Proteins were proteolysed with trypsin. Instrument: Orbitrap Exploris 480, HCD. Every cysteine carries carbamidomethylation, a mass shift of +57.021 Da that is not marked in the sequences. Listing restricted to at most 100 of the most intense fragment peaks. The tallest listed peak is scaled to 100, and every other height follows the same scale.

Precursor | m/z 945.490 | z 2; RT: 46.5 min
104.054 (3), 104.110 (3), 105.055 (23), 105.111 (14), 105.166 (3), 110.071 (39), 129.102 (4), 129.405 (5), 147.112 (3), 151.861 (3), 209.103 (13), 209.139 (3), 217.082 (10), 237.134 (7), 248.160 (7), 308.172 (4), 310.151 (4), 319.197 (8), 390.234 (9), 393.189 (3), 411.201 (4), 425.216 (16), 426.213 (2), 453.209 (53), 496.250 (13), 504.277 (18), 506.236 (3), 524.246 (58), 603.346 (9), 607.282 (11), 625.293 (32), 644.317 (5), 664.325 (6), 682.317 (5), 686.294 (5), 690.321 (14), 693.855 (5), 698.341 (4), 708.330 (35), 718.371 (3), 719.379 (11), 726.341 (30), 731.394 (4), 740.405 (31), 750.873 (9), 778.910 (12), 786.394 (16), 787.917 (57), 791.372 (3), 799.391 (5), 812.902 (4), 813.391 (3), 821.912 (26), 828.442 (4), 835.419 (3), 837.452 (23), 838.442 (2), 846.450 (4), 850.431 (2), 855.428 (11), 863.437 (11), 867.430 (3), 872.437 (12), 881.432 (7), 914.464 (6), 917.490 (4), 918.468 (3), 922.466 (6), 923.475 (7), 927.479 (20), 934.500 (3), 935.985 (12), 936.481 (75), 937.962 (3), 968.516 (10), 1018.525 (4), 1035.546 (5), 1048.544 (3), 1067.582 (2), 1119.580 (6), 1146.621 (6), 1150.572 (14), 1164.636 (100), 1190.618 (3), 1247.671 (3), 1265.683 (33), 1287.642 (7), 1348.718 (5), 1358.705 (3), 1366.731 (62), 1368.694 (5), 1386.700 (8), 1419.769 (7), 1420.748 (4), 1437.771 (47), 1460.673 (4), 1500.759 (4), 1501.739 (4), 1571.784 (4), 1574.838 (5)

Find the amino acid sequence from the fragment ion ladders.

Since the precursor at m/z 945.490 has charge 2+, its neutral mass is 1888.965 Da.

Beginning at water plus a proton (19.018), read the y ions from the C-terminus:
y1 147.112: +128.094 = K
y2 248.160: +101.048 = T
y3 319.197: +71.037 = A
y4 390.234: +71.037 = A
y5 504.277: +114.043 = N
y6 603.346: +99.069 = V
y7 740.405: +137.059 = H
y8 855.428: +115.023 = D
y9 968.516: +113.088 = L/I
y10 1067.582: +99.066 = V
y11 1164.636: +97.054 = P
y12 1265.683: +101.047 = T
y13 1366.731: +101.048 = T
y14 1437.771: +71.040 = A
y15 1574.838: +137.067 = H
Delta (MH+ - last y): 315.13 = a mass that would fit E + W

b series from the N-terminal end, starting value H+ (1.007):
b2 217.082: +216.075 = a mass that would fit D + T, or E + S
b4 453.209: +236.127 = a mass that would fit H + V
b5 524.246: +71.037 = A
b6 625.293: +101.047 = T
b7 726.341: +101.048 = T
b9 922.466: +196.125 = a mass that would fit P + V
b10 1035.546: +113.080 = L/I
b11 1150.572: +115.026 = D
b12 1287.642: +137.070 = H
b13 1386.700: +99.058 = V
b15 1571.784: +185.084 = a mass that would fit A + N, or G + Q
MH+ - H2O - last b ion: 300.18 = an unassigned stretch

Between the cleavages of b 217.082 and y 1574.838, by the precursor mass: 99.06 = V

Sequence with mass gaps: [216.075 Da]VHATTPVLDHVNAATK. Read L as L or I.

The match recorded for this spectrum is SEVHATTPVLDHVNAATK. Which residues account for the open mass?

The gap of 216.075 is SE, calculated 216.075.
The peptide's calculated mass is 1888.964 Da.

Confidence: 99%
Ion assignments:
H immonium: 110.071
y1-H2O: 129.102
y1: 147.112
int HA: 209.103
int VH-CO: 209.139
b2: 217.082
int VH: 237.134
y2: 248.160
int VHA: 308.172
int HAT: 310.151
y3: 319.197
y4: 390.234
int HATT: 411.201
a4: 425.216
b4: 453.209
a5: 496.250
y5: 504.277
b5-H2O: 506.236
b5: 524.246
y6: 603.346
b6-H2O: 607.282
b6: 625.293
b12^2: 644.317
b13^2: 693.855
a7: 698.341
b7-H2O: 708.330
b7: 726.341
y7: 740.405
b14^2: 750.873
y15-H2O^2: 778.910
b15^2: 786.394
y15^2: 787.917
b16-H2O^2: 812.902
b16^2: 821.912
y16-H2O^2: 828.442
y16^2: 837.452
y8: 855.428
b17-H2O^2: 863.437
b17^2: 872.437
b9: 922.466
b9 isotope: 923.475
parent-H2O^2: 936.481
y9: 968.516
b10: 1035.546
y10: 1067.582
y11-H2O: 1146.621
b11: 1150.572
y11: 1164.636
y12-H2O: 1247.671
y12: 1265.683
b12: 1287.642
y13-H2O: 1348.718
a13: 1358.705
y13: 1366.731
b13-H2O: 1368.694
b13: 1386.700
y14-H2O: 1419.769
y14-NH3: 1420.748
y14: 1437.771
b15: 1571.784
y15: 1574.838